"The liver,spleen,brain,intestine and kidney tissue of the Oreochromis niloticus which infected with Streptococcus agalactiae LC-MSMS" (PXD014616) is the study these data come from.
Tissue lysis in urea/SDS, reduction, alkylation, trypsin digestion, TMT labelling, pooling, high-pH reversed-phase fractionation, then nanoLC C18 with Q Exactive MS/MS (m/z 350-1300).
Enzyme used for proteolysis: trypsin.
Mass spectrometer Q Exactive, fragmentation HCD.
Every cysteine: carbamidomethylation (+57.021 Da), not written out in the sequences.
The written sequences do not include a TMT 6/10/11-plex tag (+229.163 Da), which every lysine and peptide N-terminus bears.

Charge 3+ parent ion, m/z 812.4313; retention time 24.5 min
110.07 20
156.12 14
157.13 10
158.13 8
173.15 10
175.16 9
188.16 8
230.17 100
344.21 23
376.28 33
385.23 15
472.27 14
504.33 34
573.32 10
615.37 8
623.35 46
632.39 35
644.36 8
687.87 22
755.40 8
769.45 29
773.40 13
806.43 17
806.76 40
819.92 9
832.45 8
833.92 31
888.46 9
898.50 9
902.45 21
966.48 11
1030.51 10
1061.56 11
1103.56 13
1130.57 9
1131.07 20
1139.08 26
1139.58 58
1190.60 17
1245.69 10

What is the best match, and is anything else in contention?
NQTAEKDEYEHQQK - 99%

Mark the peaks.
{"110.07": "immonium H", "230.17": "tag ion", "344.21": "b1", "376.28": "y1", "385.23": "y4++", "472.27": "b2", "504.33": "y2", "573.32": "b3", "615.37": "y3-NH3", "623.35": "b7++", "632.39": "y3", "644.36": "b4", "687.87": "b8++", "769.45": "y4", "773.40": "b5", "806.43": "precursor-H2O+++", "806.76": "precursor-NH3+++", "833.92": "b10++", "898.50": "y5", "902.45": "b11++", "966.48": "b12++", "1030.51": "b13++", "1061.56": "y6", "1190.60": "y7", "1245.69": "b7"}